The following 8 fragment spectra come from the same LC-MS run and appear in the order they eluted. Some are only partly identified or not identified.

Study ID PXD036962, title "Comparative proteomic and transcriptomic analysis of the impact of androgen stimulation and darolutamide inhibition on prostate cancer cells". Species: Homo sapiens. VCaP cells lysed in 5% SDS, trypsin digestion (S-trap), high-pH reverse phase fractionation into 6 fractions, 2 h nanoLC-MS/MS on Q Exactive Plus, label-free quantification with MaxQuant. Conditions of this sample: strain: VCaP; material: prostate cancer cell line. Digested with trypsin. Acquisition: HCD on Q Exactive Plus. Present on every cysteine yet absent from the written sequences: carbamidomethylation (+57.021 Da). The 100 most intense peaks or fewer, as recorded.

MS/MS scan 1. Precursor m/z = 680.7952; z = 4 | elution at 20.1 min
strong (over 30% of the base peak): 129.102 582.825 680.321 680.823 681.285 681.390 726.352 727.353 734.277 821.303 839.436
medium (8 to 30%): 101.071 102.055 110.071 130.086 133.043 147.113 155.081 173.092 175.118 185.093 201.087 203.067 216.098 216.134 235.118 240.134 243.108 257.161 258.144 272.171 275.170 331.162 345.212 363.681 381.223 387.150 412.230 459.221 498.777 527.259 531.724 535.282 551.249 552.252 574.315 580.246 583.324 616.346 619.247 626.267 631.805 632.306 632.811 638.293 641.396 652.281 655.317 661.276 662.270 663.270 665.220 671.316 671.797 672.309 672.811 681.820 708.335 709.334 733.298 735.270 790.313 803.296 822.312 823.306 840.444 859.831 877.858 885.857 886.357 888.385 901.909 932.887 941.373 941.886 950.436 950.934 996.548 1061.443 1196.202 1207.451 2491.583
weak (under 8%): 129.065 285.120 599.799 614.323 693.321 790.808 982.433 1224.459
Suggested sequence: KSDGACDSPSSDKEN(+0.98)SSQIAQDHQK
Probability correct: 0.90
Other possibilities: -
Elemental formula: C106H170N34O48S; Matched intensity: 44%; Protein's organism: Homo sapiens
Matched peaks: [(129.102, "y1-H2O"), (726.352, "y6"), (734.277, "b7"), (839.436, "y7"), (727.353, "y6 iso1"), (821.303, "b8"), (147.113, "y1"), (110.071, "immonium H"), (101.071, "immonium Q"), (412.230, "y3"), (950.436, "y17(2+)"), (459.221, "b5"), (655.317, "y5"), (822.312, "b8 iso1"), (527.259, "y4"), (941.373, "b18(2+)"), (275.170, "y2"), (258.144, "y2-NH3"), (709.334, "y6-NH3"), (130.086, "y1-NH3"), (1207.451, "b12"), (803.296, "b8-H2O"), (638.293, "y5-NH3"), (216.134, "b2"), (950.934, "y17(2+) iso1"), (901.909, "y16(2+)"), (133.043, "immonium C(cam)"), (619.247, "b6"), (708.335, "y6-H2O"), (363.681, "y6(2+)"), (102.055, "immonium E"), (387.150, "int(DSPS)"), (790.313, "b15(2+)"), (840.444, "y7 iso1"), (331.162, "b3"), (257.161, "y2-H2O"), (790.808, "b15(2+) iso1"), (693.321, "y12(2+)")]

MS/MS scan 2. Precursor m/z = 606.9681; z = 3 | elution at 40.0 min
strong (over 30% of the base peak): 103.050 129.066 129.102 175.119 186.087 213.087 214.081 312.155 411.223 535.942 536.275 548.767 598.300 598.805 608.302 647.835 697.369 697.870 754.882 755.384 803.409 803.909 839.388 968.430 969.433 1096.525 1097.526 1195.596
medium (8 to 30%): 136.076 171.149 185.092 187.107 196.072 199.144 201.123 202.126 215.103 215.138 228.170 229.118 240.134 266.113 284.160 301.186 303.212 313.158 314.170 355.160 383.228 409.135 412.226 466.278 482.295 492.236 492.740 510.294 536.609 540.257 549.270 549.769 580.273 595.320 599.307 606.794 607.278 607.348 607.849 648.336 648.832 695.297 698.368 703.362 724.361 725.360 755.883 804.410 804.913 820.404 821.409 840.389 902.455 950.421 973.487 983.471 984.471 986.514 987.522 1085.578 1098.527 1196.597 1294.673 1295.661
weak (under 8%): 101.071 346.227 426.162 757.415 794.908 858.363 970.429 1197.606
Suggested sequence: (+27.99)-GQPDVVVKEDEEYKR
Probability correct: 0.30
Other possibilities: -
Matched peaks: [(312.155, "int(PDV)"), (213.087, "int(PD)"), (803.409, "y13(2+)"), (1096.525, "y8"), (968.430, "y7"), (803.909, "y13(2+) iso1"), (175.119, "y1"), (411.223, "int(PDVV)"), (214.081, "b2"), (548.767, "y8(2+)"), (697.369, "y11(2+)"), (598.300, "y9(2+)"), (1195.596, "y9"), (186.087, "a2"), (754.882, "y12(2+)"), (647.835, "y10(2+)"), (535.942, "y13(3+)"), (536.275, "y13(3+) iso1"), (1097.526, "y8 iso1"), (755.384, "y12(2+) iso1"), (697.870, "y11(2+) iso1"), (969.433, "y7 iso1"), (598.805, "y9(2+) iso1"), (839.388, "y6"), (724.361, "y5"), (804.410, "y13(2+) iso2"), (136.076, "immonium Y"), (549.270, "y8(2+) iso1"), (648.336, "y10(2+) iso1"), (1196.597, "y9 iso1"), (196.072, "b2-H2O"), (314.170, "int(DVV)"), (466.278, "y3"), (595.320, "y4"), (409.135, "b4-NH3"), (171.149, "int(VV-CO)"), (228.170, "int(VK)"), (185.092, "int(PD-CO)"), (199.144, "int(VV)"), (755.883, "y12(2+) iso2"), (215.103, "int(DV)"), (1294.673, "y10"), (1098.527, "y8 iso2"), (313.158, "int(PDV) iso1"), (510.294, "int(PDVVV)"), (840.389, "y6 iso1"), (536.609, "y13(3+) iso2"), (599.307, "y9(2+) iso2"), (725.360, "y5 iso1"), (698.368, "y11(2+) iso2"), (412.226, "int(PDVV) iso1"), (648.832, "y10(2+) iso2"), (950.421, "y7-H2O"), (303.212, "y2"), (549.769, "y8(2+) iso2"), (187.107, "int(DV-CO)"), (804.913, "y13(2+) iso3"), (540.257, "y8-NH3(2+)"), (1197.606, "y9 iso2"), (426.162, "b4"), (101.071, "immonium Q"), (970.429, "y7 iso2")]

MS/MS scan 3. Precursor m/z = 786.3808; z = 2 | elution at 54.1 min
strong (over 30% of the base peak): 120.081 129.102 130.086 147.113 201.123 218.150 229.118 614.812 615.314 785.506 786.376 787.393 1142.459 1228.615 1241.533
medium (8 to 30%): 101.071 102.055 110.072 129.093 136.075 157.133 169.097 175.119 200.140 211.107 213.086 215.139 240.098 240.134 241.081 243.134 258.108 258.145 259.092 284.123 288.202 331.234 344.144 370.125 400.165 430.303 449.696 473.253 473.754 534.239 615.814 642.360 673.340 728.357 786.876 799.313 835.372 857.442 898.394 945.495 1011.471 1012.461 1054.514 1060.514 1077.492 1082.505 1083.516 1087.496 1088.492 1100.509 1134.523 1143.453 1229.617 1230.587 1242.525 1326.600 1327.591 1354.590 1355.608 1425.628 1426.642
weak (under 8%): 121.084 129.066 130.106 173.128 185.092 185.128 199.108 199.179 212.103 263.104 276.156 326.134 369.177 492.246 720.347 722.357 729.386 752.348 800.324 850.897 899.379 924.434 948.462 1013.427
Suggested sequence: (+27.99)-SLDPADERDDVLAK
Probability correct: 0.75
Other possibilities: S(+27.99)LDPADERDDVLAK (prob. 0.10)
Too few site-determining ions to place the modification firmly.
Protein's organism: Homo sapiens
Matched peaks, assuming the first: [(614.812, "y11(2+)"), (129.102, "y1-H2O"), (786.376, "prec(2+)"), (147.113, "y1"), (218.150, "y2"), (130.086, "y1-NH3"), (615.314, "y11(2+) iso1"), (229.118, "b2"), (1142.459, "b10"), (1241.533, "b11"), (201.123, "a2"), (1228.615, "y11"), (786.876, "prec(2+) iso1"), (473.253, "y8(2+)"), (430.303, "y4"), (102.055, "immonium E"), (1242.525, "b11 iso1"), (1229.617, "y11 iso1"), (200.140, "y2-H2O"), (1143.453, "b10 iso1"), (331.234, "y3"), (615.814, "y11(2+) iso2"), (157.133, "int(LA-CO)"), (284.123, "int(DPA)"), (473.754, "y8(2+) iso1"), (344.144, "b3"), (169.097, "int(PA)"), (213.086, "int(DP)"), (211.107, "b2-H2O"), (945.495, "y8"), (326.134, "b3-H2O"), (185.128, "int(LA)"), (720.347, "y13-NH3(2+)"), (130.106, "y1-H2O iso1"), (185.092, "int(DP-CO)")]

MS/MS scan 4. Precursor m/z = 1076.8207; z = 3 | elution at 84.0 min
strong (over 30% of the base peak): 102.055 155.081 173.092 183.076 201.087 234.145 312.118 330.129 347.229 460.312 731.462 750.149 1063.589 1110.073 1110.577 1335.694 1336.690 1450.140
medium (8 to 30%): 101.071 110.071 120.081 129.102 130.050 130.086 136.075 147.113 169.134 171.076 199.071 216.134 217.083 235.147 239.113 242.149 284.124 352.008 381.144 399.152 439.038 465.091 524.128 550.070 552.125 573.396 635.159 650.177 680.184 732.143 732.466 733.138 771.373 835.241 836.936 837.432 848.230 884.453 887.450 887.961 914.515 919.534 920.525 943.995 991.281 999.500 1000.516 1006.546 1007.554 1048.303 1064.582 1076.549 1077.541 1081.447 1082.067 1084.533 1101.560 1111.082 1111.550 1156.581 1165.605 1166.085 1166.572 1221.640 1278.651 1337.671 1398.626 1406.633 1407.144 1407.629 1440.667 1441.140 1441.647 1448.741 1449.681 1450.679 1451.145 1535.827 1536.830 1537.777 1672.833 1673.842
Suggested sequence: no reliable match

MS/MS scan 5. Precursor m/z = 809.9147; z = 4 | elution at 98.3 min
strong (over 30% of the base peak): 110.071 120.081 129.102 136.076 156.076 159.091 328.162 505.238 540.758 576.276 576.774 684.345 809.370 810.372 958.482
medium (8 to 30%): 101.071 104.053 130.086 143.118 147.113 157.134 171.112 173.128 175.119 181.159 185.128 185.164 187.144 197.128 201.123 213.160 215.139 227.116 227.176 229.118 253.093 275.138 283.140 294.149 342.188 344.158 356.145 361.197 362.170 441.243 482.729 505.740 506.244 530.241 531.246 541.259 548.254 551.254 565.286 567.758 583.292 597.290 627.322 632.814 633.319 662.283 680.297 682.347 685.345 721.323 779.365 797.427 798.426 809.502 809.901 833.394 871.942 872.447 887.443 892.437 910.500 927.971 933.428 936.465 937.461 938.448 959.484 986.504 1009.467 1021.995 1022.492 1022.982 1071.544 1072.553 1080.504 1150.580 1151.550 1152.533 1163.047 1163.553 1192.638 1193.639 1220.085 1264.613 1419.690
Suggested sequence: none found

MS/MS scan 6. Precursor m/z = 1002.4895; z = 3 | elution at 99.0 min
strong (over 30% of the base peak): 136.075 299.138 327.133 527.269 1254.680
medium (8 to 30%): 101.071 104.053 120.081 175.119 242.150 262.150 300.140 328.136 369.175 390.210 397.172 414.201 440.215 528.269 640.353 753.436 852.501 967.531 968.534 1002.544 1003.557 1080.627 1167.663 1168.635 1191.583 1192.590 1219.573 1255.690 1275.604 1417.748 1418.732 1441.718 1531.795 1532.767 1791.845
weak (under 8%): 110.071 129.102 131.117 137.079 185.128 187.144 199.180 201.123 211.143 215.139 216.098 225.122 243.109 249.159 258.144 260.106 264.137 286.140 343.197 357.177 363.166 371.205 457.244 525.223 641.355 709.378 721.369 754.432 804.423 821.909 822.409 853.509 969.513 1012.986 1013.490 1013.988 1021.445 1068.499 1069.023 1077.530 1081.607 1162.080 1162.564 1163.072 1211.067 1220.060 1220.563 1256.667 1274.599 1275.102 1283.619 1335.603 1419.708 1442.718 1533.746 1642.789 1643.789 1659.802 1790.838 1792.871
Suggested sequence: YYIQN(+0.98)GIQSFMQNYSSIDVLLHQSR
Probability correct: 0.90
Other possibilities: YYIQNGIQSFMQN(+0.98)YSSIDVLLHQSR (prob. 0.10)
Too few site-determining ions to place the modification firmly.
Elemental formula: C134H201N35O42S; Matched intensity: 72%; Protein's organism: Homo sapiens
Matched peaks, assuming the first: [(299.138, "a2"), (327.133, "b2"), (136.075, "immonium Y"), (527.269, "y4"), (1254.680, "y11"), (967.531, "y8"), (753.436, "y6"), (852.501, "y7"), (390.210, "y3"), (640.353, "y5"), (242.150, "int(IQ)"), (120.081, "immonium F"), (1255.690, "y11 iso1"), (101.071, "immonium Q"), (300.140, "a2 iso1"), (328.136, "b2 iso1"), (968.534, "y8 iso1"), (1167.663, "y10"), (440.215, "b3"), (175.119, "y1"), (528.269, "y4 iso1"), (262.150, "y2"), (1417.748, "y12"), (414.201, "int(IQN(+0.98)G)"), (1531.795, "y13"), (1080.627, "y9"), (1275.604, "y22-H2O(2+) iso2"), (104.053, "immonium M"), (1013.490, "y17(2+) iso1"), (110.071, "immonium H"), (754.432, "y6 iso1"), (1068.499, "b9"), (641.355, "y5 iso1"), (1211.067, "y21-NH3(2+)"), (1012.986, "y17(2+)"), (1275.102, "y22-H2O(2+) iso1"), (821.909, "y14-NH3(2+)"), (853.509, "y7 iso1"), (137.079, "immonium Y iso1"), (1162.080, "y20(2+)"), (260.106, "int(MQ)"), (1283.619, "y22(2+)"), (363.166, "int(QSF)"), (1013.988, "y17(2+) iso2"), (822.409, "y14-NH3(2+) iso1"), (201.123, "int(SI)"), (286.140, "int(N(+0.98)GI)"), (264.137, "y4(2+)"), (709.378, "y12(2+)"), (357.177, "int(IQN(+0.98))"), (216.098, "int(QS)"), (1274.599, "y22-H2O(2+)"), (243.109, "int(QN)")]

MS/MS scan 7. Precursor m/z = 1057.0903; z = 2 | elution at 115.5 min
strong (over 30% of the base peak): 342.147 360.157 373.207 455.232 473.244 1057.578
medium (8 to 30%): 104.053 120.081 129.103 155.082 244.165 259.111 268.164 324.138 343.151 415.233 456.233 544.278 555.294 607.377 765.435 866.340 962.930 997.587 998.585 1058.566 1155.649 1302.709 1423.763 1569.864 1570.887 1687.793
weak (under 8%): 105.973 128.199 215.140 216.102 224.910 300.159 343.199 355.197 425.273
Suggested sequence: (+27.99)-VMTIAPGLFGTPLLTSLPEK
Probability correct: 0.40
Other possibilities: -
Matched peaks: [(342.147, "b3-H2O"), (455.232, "b4-H2O"), (360.157, "b3"), (373.207, "y3"), (473.244, "b4"), (997.587, "y9"), (1569.864, "y15"), (544.278, "b5"), (343.151, "b3-H2O iso1"), (268.164, "int(PGL)"), (259.111, "b2"), (456.233, "b4-H2O iso1"), (998.585, "y9 iso1"), (415.233, "int(PGLF)"), (104.053, "immonium M"), (129.103, "y1-H2O"), (155.082, "int(PG)"), (120.081, "immonium F"), (1302.709, "y12"), (1155.649, "y11"), (355.197, "y3-H2O"), (425.273, "int(TPLL)"), (215.140, "int(TI)")]

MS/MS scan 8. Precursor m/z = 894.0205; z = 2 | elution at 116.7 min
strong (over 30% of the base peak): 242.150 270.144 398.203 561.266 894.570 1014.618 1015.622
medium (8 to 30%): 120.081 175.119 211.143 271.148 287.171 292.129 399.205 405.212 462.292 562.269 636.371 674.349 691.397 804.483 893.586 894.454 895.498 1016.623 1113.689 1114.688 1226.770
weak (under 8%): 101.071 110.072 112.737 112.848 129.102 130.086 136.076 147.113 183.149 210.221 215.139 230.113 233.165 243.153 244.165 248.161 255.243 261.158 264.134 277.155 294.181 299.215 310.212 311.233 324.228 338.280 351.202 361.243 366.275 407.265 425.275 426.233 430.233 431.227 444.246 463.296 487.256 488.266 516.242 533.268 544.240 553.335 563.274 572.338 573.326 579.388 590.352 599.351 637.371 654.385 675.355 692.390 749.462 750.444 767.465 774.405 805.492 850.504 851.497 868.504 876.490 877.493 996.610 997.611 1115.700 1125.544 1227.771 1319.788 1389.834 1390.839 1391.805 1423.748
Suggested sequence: (+27.99)-GALQYLVPILTQTLTK
Probability correct: 0.90
Other possibilities: -
Elemental formula: C83H139N19O24; Matched intensity: 77%; Protein's organism: Homo sapiens
Matched peaks: [(270.144, "b3"), (1014.618, "y9"), (398.203, "b4"), (561.266, "b5"), (1015.622, "y9 iso1"), (242.150, "a3"), (562.269, "b5 iso1"), (1113.689, "y10"), (399.205, "b4 iso1"), (1016.623, "y9 iso2"), (1114.688, "y10 iso1"), (691.397, "y6"), (674.349, "b6"), (271.148, "b3 iso1"), (1226.770, "y11"), (804.483, "y7"), (405.212, "int(LQY)"), (462.292, "y4"), (292.129, "int(QY)"), (211.143, "int(PI)"), (324.228, "int(PIL)"), (147.113, "y1"), (1227.771, "y11 iso1"), (1389.834, "y12"), (129.102, "y1-H2O"), (553.335, "int(PILTQ)"), (590.352, "y5"), (996.610, "y9-H2O"), (101.071, "immonium Q"), (654.385, "int(PILTQT)"), (183.149, "int(PI-CO)"), (243.153, "a3 iso1"), (1390.839, "y12 iso1"), (264.134, "int(QY-CO)"), (675.355, "b6 iso1"), (997.611, "y9-H2O iso1"), (425.275, "int(PILT)"), (248.161, "y2"), (1115.700, "y10 iso2"), (533.268, "a5"), (805.492, "y7 iso1"), (277.155, "int(YL)"), (444.246, "int(LTQT)"), (361.243, "y3"), (130.086, "y1-NH3"), (136.076, "immonium Y"), (563.274, "b5 iso2"), (230.113, "int(TQ)"), (463.296, "y4 iso1"), (544.240, "b5-NH3"), (572.338, "y5-H2O"), (573.326, "y5-NH3"), (750.444, "y13-H2O(2+)"), (215.139, "int(LT)"), (310.212, "int(LVP)")]